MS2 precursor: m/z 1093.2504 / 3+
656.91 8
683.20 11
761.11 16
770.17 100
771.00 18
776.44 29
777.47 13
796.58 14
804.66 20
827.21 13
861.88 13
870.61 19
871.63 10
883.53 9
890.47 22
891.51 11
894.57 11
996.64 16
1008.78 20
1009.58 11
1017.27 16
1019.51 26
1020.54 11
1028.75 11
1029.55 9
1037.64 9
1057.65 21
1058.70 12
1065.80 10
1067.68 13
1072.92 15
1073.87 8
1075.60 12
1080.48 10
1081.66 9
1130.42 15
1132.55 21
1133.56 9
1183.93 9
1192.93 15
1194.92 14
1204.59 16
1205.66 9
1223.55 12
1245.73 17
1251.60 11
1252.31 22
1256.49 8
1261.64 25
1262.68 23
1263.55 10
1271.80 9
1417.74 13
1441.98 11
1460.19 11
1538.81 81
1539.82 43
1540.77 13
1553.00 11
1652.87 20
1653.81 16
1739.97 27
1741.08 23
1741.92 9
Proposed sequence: NIRDAILSIVGAMASLNPPVLLENPDNQFR
Confidence: very likely
Mods: none | Theoretical neutral mass: 3276.7289 Da | Matched intensity: 56% | Neutral mass: 3276.729 Da | Order taken from the database: N1-L7, S8-I9, V10-L16, P18-V20, P25-R30
Fragment ions:
656.91 8 ?
683.20 11 ?
761.11 16 ?
770.17 100 y13(2+)
771.00 18 ?
776.44 29 y6
777.47 13 y6 iso1
796.58 14 b7
804.66 20 b16-H2O(2+)
827.21 13 y14(2+)
861.88 13 ?
870.61 19 b17(2+)
871.63 10 ?
883.53 9 b8 or y15(2+)
890.47 22 y7
891.51 11 y7 iso1
894.57 11 ?
996.64 16 b9
1008.78 20 ?
1009.58 11 ?
1017.27 16 b20(2+)
1019.51 26 y8
1020.54 11 y8 iso1
1028.75 11 ?
1029.55 9 ?
1037.64 9 ?
1057.65 21 ?
1058.70 12 ?
1065.80 10 ?
1067.68 13 a10
1072.92 15 ?
1073.87 8 ?
1075.60 12 ?
1080.48 10 ?
1081.66 9 ?
1130.42 15 b22(2+)
1132.55 21 y9
1133.56 9 y9 iso1
1183.93 9 ?
1192.93 15 ?
1194.92 14 b23(2+)
1204.59 16 ?
1205.66 9 ?
1223.55 12 ?
1245.73 17 y10
1251.60 11 ?
1252.31 22 ?
1256.49 8 ?
1261.64 25 ?
1262.68 23 ?
1263.55 10 ?
1271.80 9 ?
1417.74 13 ?
1441.98 11 ?
1460.19 11 ?
1538.81 81 y13
1539.82 43 y13 iso1
1540.77 13 ?
1553.00 11 ?
1652.87 20 y14
1653.81 16 y14 iso1
1739.97 27 b17
1741.08 23 b17 iso1
1741.92 9 ?

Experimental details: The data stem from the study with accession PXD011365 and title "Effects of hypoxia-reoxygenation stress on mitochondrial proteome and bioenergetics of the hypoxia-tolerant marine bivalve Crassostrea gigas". The sample was prepared from Magallana gigas. Recorded for this sample: material: gill mitochondria; extract: phosphoprotein-enriched mitochondrial proteins. Protease used: trypsin. Fragment m/z values are accurate only to about 0.5.